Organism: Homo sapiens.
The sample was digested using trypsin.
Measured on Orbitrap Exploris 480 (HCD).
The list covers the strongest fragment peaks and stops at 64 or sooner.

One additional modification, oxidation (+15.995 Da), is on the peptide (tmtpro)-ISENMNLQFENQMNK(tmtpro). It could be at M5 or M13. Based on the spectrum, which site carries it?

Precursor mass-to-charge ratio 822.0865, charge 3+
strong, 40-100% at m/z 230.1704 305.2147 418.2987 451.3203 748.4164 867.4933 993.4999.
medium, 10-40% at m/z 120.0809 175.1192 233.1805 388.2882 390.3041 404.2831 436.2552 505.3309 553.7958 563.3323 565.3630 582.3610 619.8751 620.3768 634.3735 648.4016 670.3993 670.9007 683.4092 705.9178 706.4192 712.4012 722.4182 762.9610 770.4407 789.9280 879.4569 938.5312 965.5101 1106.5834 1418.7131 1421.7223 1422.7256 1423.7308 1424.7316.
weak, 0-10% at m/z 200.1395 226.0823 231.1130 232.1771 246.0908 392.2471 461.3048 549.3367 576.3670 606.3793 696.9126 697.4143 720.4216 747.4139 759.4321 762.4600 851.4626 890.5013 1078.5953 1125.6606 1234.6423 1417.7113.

Judged by b5 at 879.4569, b6 at 993.4999 and b7 at 1106.5834, the fit is to M13 and not to M5. The modification resides on M13; written in full, (tmtpro)-ISENMNLQFENQM(ox)NK(tmtpro).

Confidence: 99%
Peaks accounted for: F immonium (120.0809), cleaved tag (305.2147), a1 (390.3041), b1 (418.2987), y1 (451.3203), b2 (505.3309), y2 (565.3630), a3 (606.3793), b3 (634.3735), y3-CH4SO (648.4016), y3 (712.4012), a4 (720.4216), b4 (748.4164), a5 (851.4626), b5 (879.4569), y5-CH4SO (890.5013), a6 (965.5101), b6 (993.4999), a7 (1078.5953), b7 (1106.5834), b8 (1234.6423)